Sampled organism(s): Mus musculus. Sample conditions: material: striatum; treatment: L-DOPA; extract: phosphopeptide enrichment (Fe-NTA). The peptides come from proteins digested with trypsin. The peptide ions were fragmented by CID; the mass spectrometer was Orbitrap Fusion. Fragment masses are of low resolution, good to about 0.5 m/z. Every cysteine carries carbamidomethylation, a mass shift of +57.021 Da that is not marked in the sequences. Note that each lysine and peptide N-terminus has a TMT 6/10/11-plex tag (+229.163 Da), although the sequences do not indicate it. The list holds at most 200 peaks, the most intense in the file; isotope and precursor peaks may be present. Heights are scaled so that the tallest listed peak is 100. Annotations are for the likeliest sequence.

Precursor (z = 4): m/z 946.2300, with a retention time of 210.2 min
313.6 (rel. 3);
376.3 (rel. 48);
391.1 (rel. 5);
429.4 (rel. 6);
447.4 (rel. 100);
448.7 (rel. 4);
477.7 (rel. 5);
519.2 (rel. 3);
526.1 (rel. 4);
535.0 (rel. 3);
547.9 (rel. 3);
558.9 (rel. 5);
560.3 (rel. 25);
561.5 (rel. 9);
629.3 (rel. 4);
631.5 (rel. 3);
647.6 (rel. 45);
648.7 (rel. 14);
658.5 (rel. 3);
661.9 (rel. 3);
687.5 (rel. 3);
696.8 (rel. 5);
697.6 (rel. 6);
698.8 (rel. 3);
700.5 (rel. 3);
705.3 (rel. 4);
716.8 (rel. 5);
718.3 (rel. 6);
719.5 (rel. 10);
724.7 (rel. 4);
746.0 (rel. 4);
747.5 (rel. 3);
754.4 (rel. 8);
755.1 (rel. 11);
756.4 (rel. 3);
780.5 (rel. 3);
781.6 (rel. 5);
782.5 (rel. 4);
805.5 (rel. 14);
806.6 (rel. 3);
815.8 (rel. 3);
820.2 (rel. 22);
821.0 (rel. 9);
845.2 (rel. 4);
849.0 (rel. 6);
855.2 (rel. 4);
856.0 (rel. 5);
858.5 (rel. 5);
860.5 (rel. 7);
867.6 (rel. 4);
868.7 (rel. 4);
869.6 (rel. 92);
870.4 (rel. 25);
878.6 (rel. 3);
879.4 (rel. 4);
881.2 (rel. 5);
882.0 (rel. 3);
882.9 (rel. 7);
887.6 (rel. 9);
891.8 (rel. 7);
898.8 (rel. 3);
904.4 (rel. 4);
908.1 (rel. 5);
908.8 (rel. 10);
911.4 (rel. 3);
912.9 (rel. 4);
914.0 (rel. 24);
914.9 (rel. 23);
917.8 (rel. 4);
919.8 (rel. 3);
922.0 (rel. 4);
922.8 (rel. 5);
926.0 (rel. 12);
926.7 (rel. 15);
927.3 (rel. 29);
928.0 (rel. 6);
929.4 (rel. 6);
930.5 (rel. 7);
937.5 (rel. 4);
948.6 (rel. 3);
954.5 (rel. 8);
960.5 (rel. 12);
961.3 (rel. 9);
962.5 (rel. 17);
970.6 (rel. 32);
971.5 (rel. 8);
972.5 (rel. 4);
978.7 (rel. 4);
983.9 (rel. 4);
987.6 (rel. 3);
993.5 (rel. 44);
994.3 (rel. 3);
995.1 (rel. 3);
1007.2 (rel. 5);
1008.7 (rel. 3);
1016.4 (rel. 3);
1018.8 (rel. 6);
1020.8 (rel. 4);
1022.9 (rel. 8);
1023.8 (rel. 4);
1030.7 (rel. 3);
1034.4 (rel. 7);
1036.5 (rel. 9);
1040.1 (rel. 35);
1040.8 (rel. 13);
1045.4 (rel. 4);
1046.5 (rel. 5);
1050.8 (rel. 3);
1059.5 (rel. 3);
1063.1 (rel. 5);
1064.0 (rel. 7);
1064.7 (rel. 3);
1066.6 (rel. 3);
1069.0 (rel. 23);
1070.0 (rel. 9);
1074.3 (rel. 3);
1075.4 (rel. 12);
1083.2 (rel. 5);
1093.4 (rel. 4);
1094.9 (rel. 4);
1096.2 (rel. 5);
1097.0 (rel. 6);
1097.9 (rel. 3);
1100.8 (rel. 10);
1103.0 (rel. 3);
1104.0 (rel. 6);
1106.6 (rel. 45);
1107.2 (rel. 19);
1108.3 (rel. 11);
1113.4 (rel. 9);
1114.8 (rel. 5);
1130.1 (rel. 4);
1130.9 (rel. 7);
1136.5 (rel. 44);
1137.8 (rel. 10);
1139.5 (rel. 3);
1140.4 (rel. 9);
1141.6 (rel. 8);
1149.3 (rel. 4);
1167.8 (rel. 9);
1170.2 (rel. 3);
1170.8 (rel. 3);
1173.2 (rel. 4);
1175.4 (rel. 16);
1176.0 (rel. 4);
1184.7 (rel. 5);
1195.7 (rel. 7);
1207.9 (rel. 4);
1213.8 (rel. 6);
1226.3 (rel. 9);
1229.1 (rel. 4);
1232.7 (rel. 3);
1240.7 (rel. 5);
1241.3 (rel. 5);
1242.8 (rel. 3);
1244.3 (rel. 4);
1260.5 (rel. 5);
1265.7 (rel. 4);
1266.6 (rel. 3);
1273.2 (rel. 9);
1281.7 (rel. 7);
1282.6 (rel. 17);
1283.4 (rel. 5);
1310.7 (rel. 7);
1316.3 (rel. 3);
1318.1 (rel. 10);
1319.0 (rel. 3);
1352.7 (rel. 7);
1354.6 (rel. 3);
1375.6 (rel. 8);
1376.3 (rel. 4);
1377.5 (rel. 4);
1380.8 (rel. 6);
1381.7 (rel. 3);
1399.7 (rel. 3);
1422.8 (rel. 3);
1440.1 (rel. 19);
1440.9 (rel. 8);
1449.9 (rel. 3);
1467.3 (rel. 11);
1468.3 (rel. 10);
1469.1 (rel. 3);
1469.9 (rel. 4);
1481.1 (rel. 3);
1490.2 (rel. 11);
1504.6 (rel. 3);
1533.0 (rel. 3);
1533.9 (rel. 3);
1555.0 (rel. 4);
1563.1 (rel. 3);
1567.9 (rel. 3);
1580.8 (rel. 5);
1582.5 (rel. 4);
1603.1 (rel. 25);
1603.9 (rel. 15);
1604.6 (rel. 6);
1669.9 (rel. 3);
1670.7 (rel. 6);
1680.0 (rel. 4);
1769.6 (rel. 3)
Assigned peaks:
y1 +K 376.3
y2 +A 447.4
y3 +L 560.3
y4 +S 647.6
y6 +SA 805.5
b5 780.5
b6 +S 867.6
b7 +S 954.5
b14(2+) 869.6
b15(2+) +D 927.3
b16(2+) +S 970.6
b20(2+) 1175.4
b22(2+) +TL 1282.6
b23(2+) +A 1318.1
y7-17 887.6
b22-18(2+) 1273.2
b13(2+) or b14-98(2+) 820.2
b25(2+) or b26-98(2+) 1440.1
y3 isotope 561.5
y4 isotope 648.7
y6 isotope 806.6
Candidate peptides:
#1 HLSNVSSTGS(ph)IDMVDSPQLATLADEVSASLAK [60%]
#2 HLSNVSST(ph)GSIDMVDSPQLATLADEVSASLAK [20%]
#3 HLSNVSSTGSIDMVDS(ph)PQLATLADEVSASLAK [5%]
#4 HLS(ph)NVSSTGSIDMVDSPQLATLADEVSASLAK [5%]
The site of the modification is ambiguous.
Taxon: Mus musculus; Precursor neutral mass: 3780.891 Da